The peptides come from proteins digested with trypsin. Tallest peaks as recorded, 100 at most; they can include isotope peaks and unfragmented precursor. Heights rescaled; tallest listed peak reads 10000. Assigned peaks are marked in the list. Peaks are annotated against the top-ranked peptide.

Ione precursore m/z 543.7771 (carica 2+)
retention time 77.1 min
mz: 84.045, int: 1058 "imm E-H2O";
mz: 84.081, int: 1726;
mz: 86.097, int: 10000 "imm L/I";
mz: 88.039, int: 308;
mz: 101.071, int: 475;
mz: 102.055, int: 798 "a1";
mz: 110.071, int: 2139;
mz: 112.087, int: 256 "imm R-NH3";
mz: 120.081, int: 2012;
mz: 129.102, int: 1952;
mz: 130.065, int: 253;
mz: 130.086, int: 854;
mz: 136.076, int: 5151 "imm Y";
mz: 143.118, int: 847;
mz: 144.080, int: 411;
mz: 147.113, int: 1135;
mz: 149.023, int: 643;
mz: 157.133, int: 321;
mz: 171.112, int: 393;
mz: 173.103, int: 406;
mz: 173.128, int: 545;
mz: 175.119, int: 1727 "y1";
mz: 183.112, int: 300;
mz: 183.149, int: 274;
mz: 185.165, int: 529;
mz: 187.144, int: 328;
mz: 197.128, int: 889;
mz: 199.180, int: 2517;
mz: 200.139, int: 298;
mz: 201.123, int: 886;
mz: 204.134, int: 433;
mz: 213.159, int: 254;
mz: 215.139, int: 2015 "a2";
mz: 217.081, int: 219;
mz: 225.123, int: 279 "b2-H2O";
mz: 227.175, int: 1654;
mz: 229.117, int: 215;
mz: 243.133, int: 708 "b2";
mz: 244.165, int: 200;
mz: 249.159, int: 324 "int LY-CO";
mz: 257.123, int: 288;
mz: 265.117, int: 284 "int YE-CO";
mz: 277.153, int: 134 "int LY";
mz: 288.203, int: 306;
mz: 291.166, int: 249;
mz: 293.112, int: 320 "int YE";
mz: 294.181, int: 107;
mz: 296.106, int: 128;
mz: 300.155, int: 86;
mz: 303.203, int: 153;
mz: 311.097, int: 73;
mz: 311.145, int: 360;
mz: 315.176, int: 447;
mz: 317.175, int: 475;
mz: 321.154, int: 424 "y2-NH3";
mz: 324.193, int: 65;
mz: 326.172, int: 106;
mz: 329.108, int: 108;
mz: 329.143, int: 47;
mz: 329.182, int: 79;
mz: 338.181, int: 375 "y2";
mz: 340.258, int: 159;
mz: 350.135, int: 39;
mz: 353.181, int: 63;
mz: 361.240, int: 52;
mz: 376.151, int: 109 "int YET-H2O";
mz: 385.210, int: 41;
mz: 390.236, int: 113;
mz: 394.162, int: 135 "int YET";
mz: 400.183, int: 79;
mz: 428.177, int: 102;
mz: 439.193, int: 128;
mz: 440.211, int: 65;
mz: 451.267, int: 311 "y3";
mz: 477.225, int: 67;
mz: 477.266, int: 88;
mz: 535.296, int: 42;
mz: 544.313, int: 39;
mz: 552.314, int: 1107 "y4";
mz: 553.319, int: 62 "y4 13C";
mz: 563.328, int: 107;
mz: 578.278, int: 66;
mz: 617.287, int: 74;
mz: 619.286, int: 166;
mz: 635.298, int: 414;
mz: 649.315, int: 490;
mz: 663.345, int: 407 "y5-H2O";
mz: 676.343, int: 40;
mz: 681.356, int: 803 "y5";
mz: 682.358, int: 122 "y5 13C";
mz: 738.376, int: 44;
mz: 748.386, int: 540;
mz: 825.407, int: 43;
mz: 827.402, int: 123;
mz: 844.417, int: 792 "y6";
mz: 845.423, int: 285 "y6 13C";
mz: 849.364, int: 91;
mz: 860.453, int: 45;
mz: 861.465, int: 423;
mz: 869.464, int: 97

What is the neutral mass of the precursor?
The calculation (m/z − 1.00728) × 2 returns 1085.540 Da.

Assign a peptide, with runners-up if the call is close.
ELYETLYR (99%)
Likely also present: LLLVGDSSVGK (2+, m/z 544.32): 147.11 y1, 204.13 y2, 227.18 b2, 303.20 y3, 340.26 b3, 390.24 y4, 477.27 y5, 649.32 y7, 748.39 y8, 861.47 y9